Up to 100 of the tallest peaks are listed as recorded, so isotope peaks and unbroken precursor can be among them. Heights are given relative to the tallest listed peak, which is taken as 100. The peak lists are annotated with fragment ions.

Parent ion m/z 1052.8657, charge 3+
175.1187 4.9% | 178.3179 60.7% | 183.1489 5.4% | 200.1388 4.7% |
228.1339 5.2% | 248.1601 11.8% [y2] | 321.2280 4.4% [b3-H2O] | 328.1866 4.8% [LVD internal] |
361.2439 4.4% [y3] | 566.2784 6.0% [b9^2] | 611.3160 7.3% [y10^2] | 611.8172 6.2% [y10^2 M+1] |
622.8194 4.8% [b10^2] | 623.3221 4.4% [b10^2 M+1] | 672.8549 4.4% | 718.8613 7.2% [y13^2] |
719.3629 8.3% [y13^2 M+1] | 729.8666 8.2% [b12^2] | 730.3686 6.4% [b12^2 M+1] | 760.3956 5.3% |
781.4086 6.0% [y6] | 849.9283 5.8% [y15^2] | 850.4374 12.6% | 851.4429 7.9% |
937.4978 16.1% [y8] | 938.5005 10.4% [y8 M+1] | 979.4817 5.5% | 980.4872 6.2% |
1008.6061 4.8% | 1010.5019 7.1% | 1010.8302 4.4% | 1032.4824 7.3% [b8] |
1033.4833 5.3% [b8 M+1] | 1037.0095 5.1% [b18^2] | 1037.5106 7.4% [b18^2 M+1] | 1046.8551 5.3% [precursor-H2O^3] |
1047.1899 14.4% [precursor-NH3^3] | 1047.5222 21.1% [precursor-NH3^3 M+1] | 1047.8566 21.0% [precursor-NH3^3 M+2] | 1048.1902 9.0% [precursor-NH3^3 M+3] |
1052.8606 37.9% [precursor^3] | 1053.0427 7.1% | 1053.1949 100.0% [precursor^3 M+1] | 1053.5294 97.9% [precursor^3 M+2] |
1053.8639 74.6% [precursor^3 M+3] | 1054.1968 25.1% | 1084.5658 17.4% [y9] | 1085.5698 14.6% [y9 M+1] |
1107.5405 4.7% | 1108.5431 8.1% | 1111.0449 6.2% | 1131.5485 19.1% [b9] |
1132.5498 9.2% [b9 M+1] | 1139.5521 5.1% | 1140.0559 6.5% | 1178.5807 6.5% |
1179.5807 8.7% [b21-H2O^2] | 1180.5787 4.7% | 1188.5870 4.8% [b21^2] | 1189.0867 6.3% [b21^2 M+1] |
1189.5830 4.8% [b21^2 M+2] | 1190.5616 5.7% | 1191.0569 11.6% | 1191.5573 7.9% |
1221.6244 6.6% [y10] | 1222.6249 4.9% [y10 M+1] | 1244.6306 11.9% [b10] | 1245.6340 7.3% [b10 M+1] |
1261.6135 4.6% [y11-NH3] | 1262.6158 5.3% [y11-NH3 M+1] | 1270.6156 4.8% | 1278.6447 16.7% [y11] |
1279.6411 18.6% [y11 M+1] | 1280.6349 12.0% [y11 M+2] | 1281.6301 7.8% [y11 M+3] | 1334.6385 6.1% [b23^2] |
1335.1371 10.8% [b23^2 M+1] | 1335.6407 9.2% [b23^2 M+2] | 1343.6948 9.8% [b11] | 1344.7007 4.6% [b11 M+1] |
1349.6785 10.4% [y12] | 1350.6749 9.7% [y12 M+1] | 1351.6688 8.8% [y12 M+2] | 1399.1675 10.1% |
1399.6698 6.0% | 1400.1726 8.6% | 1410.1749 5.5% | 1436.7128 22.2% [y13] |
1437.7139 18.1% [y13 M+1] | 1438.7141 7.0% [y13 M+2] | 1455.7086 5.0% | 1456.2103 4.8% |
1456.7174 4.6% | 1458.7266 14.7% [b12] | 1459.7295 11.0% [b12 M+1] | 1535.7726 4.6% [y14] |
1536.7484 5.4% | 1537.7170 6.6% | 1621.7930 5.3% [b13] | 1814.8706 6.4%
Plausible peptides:
1. KPLQEFC(+57.02)EVLVDYVSAGHFGVYEQLTK (0.99)
Modifications: carbamidomethylation on C7 | Chemical formula: C145H218N34O43S | Calculated monoisotopic mass: 3155.5638 Da | Residues whose order the peaks leave open: K1-E8, G20-V21, Y22-E23, T26-K27

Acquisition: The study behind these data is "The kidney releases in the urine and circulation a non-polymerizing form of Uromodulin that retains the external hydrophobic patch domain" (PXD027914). Recorded for this sample: organism: Homo sapiens; method: Orbitrap Fusion Lumos, trypsin digest, EThcD. The peptides come from proteins digested with trypsin. Ion dissociation was performed by HCD.